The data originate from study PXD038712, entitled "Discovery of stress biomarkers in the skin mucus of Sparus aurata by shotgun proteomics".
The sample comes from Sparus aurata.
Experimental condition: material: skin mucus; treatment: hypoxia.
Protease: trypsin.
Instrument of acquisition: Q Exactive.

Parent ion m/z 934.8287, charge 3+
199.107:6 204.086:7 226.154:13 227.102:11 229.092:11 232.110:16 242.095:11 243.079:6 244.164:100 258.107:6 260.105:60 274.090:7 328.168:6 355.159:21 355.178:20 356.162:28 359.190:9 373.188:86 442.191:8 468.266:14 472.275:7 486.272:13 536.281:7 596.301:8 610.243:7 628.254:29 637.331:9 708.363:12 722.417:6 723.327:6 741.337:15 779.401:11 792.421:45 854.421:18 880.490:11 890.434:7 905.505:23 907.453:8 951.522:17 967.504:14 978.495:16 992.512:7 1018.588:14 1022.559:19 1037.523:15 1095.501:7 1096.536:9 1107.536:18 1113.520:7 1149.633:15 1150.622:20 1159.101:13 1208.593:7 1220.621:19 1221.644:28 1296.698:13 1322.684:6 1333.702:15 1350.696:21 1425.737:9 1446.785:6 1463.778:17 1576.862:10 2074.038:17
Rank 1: QMLLPEQSADLLLEAQAATGHIIDPK (prob. 99%)
Modified residues: none
Formula: C123H204N32O40S
Share of listed intensity explained: 62%
Protein's organism: Sparus aurata
Precursor neutral mass: 2801.464 Da
Ion assignments: [(244.164, "y2"), (373.188, "b3"), (260.105, "b2"), (628.254, "internal PEQSAD"), (356.162, "b3-NH3"), (1221.644, "y12"), (355.159, "internal PEQ"), (1350.696, "y13"), (1150.622, "y11"), (355.178, "b3-H2O"), (1022.559, "y10"), (1463.778, "y14"), (951.522, "y9"), (232.110, "a2"), (468.266, "b4-H2O"), (486.272, "b4"), (1159.101, "y22++"), (226.154, "y2-H2O"), (242.095, "b2-H2O"), (227.102, "internal PE"), (880.490, "y8"), (1576.862, "y15"), (359.190, "y3"), (442.191, "internal PEQS"), (1208.593, "b11-H2O"), (1095.501, "b10-H2O"), (1113.520, "b10"), (472.275, "y4"), (243.079, "b2-NH3"), (199.107, "internal PE-CO"), (258.107, "internal EQ"), (722.417, "y6")]